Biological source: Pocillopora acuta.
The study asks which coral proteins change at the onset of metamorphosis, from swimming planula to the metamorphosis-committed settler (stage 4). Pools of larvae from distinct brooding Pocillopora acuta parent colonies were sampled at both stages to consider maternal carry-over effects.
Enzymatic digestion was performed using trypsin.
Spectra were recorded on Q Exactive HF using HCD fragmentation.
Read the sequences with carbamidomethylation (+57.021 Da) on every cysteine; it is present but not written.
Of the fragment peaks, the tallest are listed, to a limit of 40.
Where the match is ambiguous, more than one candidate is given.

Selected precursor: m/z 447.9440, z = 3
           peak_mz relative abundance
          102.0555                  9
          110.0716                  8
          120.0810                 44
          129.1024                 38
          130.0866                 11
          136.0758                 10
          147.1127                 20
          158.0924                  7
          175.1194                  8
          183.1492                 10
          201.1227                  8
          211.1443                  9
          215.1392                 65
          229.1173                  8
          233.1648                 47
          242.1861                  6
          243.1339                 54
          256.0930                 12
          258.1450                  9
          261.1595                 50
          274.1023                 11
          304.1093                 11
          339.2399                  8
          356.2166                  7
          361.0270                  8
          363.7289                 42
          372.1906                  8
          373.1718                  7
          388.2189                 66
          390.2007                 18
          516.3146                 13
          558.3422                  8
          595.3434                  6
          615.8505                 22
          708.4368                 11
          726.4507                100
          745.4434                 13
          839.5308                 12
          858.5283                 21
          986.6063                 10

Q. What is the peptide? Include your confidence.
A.
- IEIFIPLKPGSK (prob. 99%)

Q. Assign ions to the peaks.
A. 102.0555 imm(E), 120.0810 imm(F), 129.1024 y1-H2O, 130.0866 y1-NH3, 147.1127 y1, 183.1492 int. IP-CO, 211.1443 int. IP, 215.1392 a2, 233.1648 int. IF-CO, 242.1861 int. LK, 243.1339 b2, 261.1595 int. IF, 339.2399 int. PLK, 356.2166 b3, 363.7289 y7²⁺, 372.1906 int. EIF-H2O, 388.2189 y4, 390.2007 int. EIF, 516.3146 y5, 708.4368 y7-H2O, 726.4507 y7, 839.5308 y8, 986.6063 y9

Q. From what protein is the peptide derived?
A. K Homology domain-containing protein (pdam_00012677, A0A3M6U120, Pocillopora damicornis), residues 401 to 412 (shared; other genes: 1).

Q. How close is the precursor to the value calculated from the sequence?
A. That is an error of +2.5 ppm, since the calculated m/z is 447.9429.